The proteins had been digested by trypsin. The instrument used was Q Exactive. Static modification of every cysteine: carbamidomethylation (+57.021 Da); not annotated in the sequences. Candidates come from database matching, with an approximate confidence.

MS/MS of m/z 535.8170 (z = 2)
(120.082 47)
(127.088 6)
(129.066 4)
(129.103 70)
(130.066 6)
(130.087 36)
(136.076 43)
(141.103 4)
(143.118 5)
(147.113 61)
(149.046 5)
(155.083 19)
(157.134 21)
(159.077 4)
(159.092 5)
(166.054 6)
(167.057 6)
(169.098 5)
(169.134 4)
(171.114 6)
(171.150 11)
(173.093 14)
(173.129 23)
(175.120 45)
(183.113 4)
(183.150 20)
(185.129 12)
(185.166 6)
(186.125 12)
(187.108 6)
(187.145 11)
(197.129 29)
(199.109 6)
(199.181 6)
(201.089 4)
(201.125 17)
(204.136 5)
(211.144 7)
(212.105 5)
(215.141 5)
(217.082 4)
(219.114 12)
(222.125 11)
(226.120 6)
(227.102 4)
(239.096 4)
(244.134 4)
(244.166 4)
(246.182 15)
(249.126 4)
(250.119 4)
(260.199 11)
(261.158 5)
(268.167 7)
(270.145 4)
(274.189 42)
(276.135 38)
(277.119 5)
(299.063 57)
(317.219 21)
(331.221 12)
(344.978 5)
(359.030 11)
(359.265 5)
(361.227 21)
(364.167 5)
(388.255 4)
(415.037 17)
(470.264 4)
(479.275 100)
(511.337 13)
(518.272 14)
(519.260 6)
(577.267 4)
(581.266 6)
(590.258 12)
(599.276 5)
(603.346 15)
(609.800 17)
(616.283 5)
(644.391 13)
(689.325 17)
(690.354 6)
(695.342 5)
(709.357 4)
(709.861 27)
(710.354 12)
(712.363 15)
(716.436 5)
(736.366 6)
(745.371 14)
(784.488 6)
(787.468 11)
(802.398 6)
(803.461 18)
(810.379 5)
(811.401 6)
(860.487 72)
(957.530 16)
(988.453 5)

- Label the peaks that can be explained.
  147.11 = y_1 +K, 246.18 = y_2 +V, 359.27 = y_3 +L, 803.46 = y_8, 860.49 = y_9 +G, 957.53 = y_10 +P, 479.28 = y_10^2, 211.14 = b_2 +LP, 268.17 = b_3 +G, 712.36 = b_8, 129.10 = y_1-18, 130.09 = y_1-17, 470.26 = y_10-18^2, 695.34 = b_8-17, 183.15 = a_2, 212.11 = int(PGG)

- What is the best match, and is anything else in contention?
  1. LPGGSNSVLVK - near certain, 98%